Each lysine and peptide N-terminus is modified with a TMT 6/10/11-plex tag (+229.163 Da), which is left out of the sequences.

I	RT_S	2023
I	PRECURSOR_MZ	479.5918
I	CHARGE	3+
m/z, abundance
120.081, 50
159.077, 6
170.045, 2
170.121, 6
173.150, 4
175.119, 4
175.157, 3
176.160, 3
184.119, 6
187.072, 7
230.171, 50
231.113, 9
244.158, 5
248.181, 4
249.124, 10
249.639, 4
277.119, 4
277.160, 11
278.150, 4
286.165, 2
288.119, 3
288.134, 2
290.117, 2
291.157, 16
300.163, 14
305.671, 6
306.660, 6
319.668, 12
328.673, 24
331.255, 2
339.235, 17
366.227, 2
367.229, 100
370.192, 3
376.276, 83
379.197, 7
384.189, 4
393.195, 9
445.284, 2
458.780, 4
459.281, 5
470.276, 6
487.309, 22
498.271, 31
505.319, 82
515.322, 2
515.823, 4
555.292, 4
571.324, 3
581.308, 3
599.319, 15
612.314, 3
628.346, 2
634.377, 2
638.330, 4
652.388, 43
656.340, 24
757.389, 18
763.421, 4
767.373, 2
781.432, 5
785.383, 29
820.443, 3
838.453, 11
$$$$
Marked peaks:
y1: 376.276
y2: 505.319
y3: 652.388
y4: 781.432
y5: 838.453
b1: 367.229
b1 2+: 184.119
b2: 498.271
b2 2+: 249.639
b3: 599.319
b3 2+: 300.163
b4: 656.340
b4 2+: 328.673
b5: 785.383
b5 2+: 393.195
y2-H2O: 487.309
y2-H2O 2+: 244.158
y3-H2O: 634.377
y4-H2O: 763.421
y5-H2O: 820.443
b3-H2O: 581.308
b3-H2O 2+: 291.157
b4-H2O: 638.330
b4-H2O 2+: 319.668
b5-H2O: 767.373
b5-H2O 2+: 384.189
a1: 339.235
a2: 470.276
a3: 571.324
a4: 628.346
a5: 757.389
internal TG: 159.077
internal GE: 187.072
internal EF-CO: 249.124
internal EF: 277.119
internal TGE: 288.119
internal MTG: 290.117
immonium F: 120.081
whole tag: 230.171
Assignment: HMTGEFEK - confident
Modified residues: only the fixed ones; Elemental formula: C58[13C]8H103N13[15N]2O18S; Share of listed intensity explained: 88%; Cleavages seen: 7 of 7; From protein: GTP-binding nuclear protein Ran (Ran, Q9VZ23); Location: 30-37; Taxon: Drosophila melanogaster; Precursor neutral mass: 1435.754 Da

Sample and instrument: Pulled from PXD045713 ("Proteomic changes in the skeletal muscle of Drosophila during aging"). Source organism: Drosophila melanogaster. The sample: run type: fraction series; strain: w1118; material: thorax (skeletal muscle), male; mixed conditions: age 1 week and 8 weeks; fraction: 14. Protease for the digest: trypsin. The fragmentation method was HCD, and the measurements were made on Orbitrap Fusion.